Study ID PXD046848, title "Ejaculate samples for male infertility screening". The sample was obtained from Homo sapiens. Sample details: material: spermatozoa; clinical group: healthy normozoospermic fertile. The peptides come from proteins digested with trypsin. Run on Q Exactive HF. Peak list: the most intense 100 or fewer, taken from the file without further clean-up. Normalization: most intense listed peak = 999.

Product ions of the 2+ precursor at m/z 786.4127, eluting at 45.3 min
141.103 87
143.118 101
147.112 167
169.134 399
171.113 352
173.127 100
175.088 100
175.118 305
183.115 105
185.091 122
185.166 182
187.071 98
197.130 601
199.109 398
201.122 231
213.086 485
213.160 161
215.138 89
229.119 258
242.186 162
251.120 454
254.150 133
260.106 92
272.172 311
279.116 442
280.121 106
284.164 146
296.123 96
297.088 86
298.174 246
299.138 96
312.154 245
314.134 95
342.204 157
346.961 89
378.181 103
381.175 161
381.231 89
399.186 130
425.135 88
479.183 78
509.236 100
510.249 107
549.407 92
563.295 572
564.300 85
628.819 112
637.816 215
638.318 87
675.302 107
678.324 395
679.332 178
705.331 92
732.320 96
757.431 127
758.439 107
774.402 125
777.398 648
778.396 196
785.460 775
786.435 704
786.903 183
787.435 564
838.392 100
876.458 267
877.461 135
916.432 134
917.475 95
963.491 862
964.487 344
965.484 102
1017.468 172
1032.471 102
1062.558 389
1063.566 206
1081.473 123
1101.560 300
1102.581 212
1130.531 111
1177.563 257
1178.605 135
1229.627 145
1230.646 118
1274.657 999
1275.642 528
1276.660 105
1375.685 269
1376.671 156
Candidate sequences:
1) VPTPDVSVVDLTC[Propionamide]R	0.70
Observed mass: 1570.811 Da
Fragment annotation:
169.134 → a2
175.118 → y1
197.130 → b2
296.123 → internal TPD-H2O
298.174 → b3
312.154 → internal PDV
314.134 → internal TPD
399.186 → internal PDVS
510.249 → b5
563.295 → y4
564.300 → y4 M+1
628.819 → y11-H2O 2+
637.816 → y11 2+
638.318 → y11 2+ M+1
678.324 → y5
679.332 → y5 M+1
777.398 → y6
778.396 → y6 M+1
876.458 → y7
877.461 → y7 M+1
963.491 → y8
964.487 → y8 M+1
965.484 → y8 M+2
1062.558 → y9
1063.566 → y9 M+1
1177.563 → y10
1274.657 → y11
1375.685 → y12